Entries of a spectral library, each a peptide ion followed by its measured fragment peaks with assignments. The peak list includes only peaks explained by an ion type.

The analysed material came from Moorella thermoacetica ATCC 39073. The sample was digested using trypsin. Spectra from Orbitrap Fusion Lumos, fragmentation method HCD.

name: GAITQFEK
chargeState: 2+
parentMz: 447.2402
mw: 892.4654
peak_mz: [120.0811,129.0663,129.1025,130.0866,147.1131,197.1287,212.1030,214.1552,215.1394,224.1394,230.1134,325.1873,405.2156,423.2247,438.2358,453.2462,533.2729,534.2567,551.2833,618.3226,652.3311,729.3582,765.4173]
y: [358,139,606,415,667,999,138,350,108,276,351,285,478,329,699,294,160,525,265,73,978,120,140]
label: ["Imm-F","b2","y1-18","y1-17","y1","internal IT-18","internal TQ-18","a3","internal IT","b3-18","internal TQ","b4-18","y3-18","y3","precursor-18^2","b5-18","y4-18","y4-17","y4","b6","y5","b7-18","y6"]
Estimated confidence: 0.99

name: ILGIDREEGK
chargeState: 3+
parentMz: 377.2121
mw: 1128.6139
peak_mz: [129.1026,130.0866,143.1181,147.1131,171.1131,186.1239,187.1082,199.1807,204.1344,227.1755,286.1421,309.6644,315.1666,333.1772,367.1776,415.1937,423.7196,442.2403,443.2267,443.7215,444.2101,452.2307,462.2220,472.2143,499.7665,508.7727,530.2200,600.3113,601.2960,618.3215,715.3383,716.3265,733.3484,828.4219,846.4319,885.4423,903.4538]
y: [441,268,664,244,130,133,68,666,545,93,39,85,135,68,47,46,143,103,62,44,52,999,36,41,33,466,63,39,47,190,211,217,672,38,170,136,645]
label: ["y1-18","y1-17","internal LG-28","y1","internal LG","y2-18","y2-17","a2","y2","b2","internal GID","y5^2","y3-18","y3","y6^2","internal REE","y7^2","internal GIDR","y8-18^2","y8-17^2","y4-18","y8^2","y4","internal REEG","y9-18^2","y9^2","internal DREE","y5-18","y5-17","y5","y6-18","y6-17","y6","y7-18","y7","y8-18","y8"]
Estimated confidence: 0.99

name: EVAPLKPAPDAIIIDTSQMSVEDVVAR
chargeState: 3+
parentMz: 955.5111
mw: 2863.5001
peak_mz: [175.1193,183.1495,199.1807,201.1236,211.1081,211.1447,217.0826,227.1756,229.1166,246.1563,282.1464,284.1250,300.1570,339.2382,342.2025,345.2242,397.2079,444.2933,507.3318,510.2896,545.3041,559.3184,565.2983,601.8417,658.3852,688.3643,787.4349,806.4716,874.4661,903.5374,1005.5046,1018.5534,1071.5884,1089.5912,1116.5365,1133.5663,1202.6826,1220.5913,1315.7621,1321.6475,1418.6796,1419.6503,1436.6655,1549.7684]
y: [407,97,122,306,104,82,96,90,184,291,87,128,202,303,119,259,121,446,128,100,299,251,132,205,112,371,299,119,999,392,897,131,113,683,170,370,604,422,256,390,133,142,554,245]
label: ["y1","internal PL-28","internal II-28","a2","b2-18","internal PL","internal DT","internal II","b2","y2","b3-18","internal APD","b3","internal PLK","internal IID","y3","b4","y4","internal PLKPA","b5","b11^2","y5","internal PAPDAI","b12^2","b13^2","y6","y7","b8","y8","b9","y9","b10","b11-18","b11","y10-17","y10","b12","y11","b13","y12","y13-18","y13-17","y13","y14"]
Estimated confidence: 0.99

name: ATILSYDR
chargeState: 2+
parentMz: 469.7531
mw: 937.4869
peak_mz: [136.0760,145.0977,155.0816,173.0923,175.1192,268.1656,453.2124,540.2423,653.3269,766.4122]
y: [271,144,99,174,632,282,108,842,999,412]
label: ["Imm-Y","a2","b2-18","b2","y1","b3-18","y3","y4","y5","y6"]
Estimated confidence: 0.99